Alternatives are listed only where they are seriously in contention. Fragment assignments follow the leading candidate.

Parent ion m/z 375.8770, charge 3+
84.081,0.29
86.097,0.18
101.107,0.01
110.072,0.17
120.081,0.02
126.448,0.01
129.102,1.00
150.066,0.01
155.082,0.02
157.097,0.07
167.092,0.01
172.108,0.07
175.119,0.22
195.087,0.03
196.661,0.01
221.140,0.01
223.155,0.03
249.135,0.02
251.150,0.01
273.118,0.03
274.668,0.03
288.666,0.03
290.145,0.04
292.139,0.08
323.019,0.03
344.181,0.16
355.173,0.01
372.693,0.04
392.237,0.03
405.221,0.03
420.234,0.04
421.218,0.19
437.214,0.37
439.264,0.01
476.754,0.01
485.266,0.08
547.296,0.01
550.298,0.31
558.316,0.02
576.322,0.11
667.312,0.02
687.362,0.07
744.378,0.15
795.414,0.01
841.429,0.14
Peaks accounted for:
immonium K-NH3: 84.081
immonium L/I: 86.097
immonium K: 101.107
immonium H: 110.072
immonium F: 120.081
a(2): 129.102
int(PG): 155.082
b(2): 157.097
int(GH-CO): 167.092
y(1): 175.119
int(GH): 195.087
int(HI-CO): 223.155
int(HI): 251.150
y(2)-NH3: 273.118
b(6)^2: 288.666
y(2): 290.145
int(PGH): 292.139
y(5)^2: 344.181
y(6)^2: 372.693
int(PGHI): 405.221
int(KPGH): 420.234
y(7)^2: 421.218
y(3): 437.214
b(5): 439.264
y(8)-NH3^2: 476.754
y(8)^2: 485.266
y(4): 550.298
b(6)-H2O: 558.316
b(6): 576.322
y(5): 687.362
y(6): 744.378
y(7): 841.429
Possible peptides:
- GVKPGHIFDR: very strong, 99%
Modifications: none
Intensity explained: 94%
Bond coverage: 8 of 9
From protein: Phospholipase (SMACR_01204, A0A8S8ZX26)
Protein positions: 859-868
Protein's organism: Sordaria macrospora

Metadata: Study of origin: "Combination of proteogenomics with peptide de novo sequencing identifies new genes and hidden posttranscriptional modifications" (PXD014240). The sample material stems from Sordaria macrospora. Experimental condition: strain: R19027 (wild type); genotype: wild type; genome: PRJNA391581; material: mycelium; time: 7 days; medium: BMM liquid medium; method: trypsin digestion, pH 8. The peptides come from proteins digested with trypsin.